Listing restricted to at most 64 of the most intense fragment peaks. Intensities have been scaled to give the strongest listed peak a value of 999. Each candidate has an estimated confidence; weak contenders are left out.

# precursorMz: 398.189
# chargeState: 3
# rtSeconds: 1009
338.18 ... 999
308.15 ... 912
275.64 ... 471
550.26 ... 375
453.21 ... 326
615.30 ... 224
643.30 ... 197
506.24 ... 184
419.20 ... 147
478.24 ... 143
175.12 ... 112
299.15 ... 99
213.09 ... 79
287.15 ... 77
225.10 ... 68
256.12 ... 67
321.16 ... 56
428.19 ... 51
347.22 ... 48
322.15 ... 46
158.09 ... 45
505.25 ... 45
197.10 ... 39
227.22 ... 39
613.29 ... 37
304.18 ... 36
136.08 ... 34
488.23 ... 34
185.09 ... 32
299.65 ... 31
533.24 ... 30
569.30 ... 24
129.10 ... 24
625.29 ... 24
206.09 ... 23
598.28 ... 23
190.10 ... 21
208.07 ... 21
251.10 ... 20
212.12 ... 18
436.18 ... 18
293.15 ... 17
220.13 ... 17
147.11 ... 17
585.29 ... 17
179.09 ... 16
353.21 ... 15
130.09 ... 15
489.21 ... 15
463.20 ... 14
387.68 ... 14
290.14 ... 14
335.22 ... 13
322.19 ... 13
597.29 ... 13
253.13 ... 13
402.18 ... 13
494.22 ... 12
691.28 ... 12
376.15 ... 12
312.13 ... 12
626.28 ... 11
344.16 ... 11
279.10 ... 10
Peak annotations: [(175.12, "y1"), (338.18, "y2"), (453.21, "y3"), (550.26, "y4"), (275.64, "y4(2+)"), (344.16, "y5(2+)"), (387.68, "y6(2+)"), (304.18, "b2"), (419.20, "b3"), (506.24, "b4"), (643.30, "b5"), (322.15, "b5(2+)"), (428.19, "b7(2+)"), (158.09, "y1-17"), (321.16, "y2-17"), (436.18, "y3-17"), (533.24, "y4-17"), (287.15, "b2-17"), (402.18, "b3-17"), (488.23, "b4-18"), (489.21, "b4-17"), (625.29, "b5-18"), (626.28, "b5-17"), (478.24, "a4"), (615.30, "a5"), (185.09, "internal-PD-28"), (197.10, "internal-SH-28"), (213.09, "internal-PD"), (225.10, "internal-SH"), (251.10, "internal-DY-28"), (279.10, "internal-DY"), (376.15, "internal-PDY"), (136.08, "immonium Y")]
Sequence: FRDSHPDYR (very strong)
PTMs: none | Molecular formula: C52H73N17O16 | Share of listed intensity explained: 70% | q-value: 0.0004 | From protein: Microfibril-associated glycoprotein 4-like (LOC100334800, A0A2R8PYX8) | Protein's organism: Danio rerio | Precursor neutral mass: 1191.545 Da

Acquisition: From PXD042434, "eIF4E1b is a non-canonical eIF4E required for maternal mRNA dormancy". The sample analysed here came from Danio rerio. Protease used: trypsin. Which fragmentation method? HCD.